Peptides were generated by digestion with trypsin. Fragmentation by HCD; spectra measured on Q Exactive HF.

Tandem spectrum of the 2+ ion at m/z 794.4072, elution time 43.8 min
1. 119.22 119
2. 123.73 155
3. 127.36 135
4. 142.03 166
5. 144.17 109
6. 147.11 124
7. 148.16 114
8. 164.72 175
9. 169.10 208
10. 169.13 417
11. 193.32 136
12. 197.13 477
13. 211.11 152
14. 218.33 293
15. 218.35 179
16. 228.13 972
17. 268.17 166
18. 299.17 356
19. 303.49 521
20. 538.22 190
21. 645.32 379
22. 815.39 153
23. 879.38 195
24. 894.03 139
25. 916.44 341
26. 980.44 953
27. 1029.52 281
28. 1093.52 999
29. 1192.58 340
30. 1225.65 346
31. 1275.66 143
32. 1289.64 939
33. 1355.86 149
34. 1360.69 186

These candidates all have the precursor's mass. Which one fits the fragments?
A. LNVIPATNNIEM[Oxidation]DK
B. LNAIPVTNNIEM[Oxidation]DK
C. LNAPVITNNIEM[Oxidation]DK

Answer: C

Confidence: high, 99%
Peak assignments:
m/z 147.11: y1
m/z 538.22: y4
m/z 879.38: y7
m/z 980.44: y8
m/z 1093.52: y9
m/z 1192.58: y10
m/z 1289.64: y11
m/z 645.32: y11++
m/z 1360.69: y12
m/z 228.13: b2
m/z 299.17: b3
m/z 815.39: y7-CH4SO
m/z 916.44: y8-CH4SO
m/z 1029.52: y9-CH4SO
m/z 1225.65: y11-CH4SO
m/z 211.11: b2-NH3
m/z 169.10: internal AP
m/z 169.13: internal PV-CO
m/z 197.13: internal PV
m/z 268.17: internal APV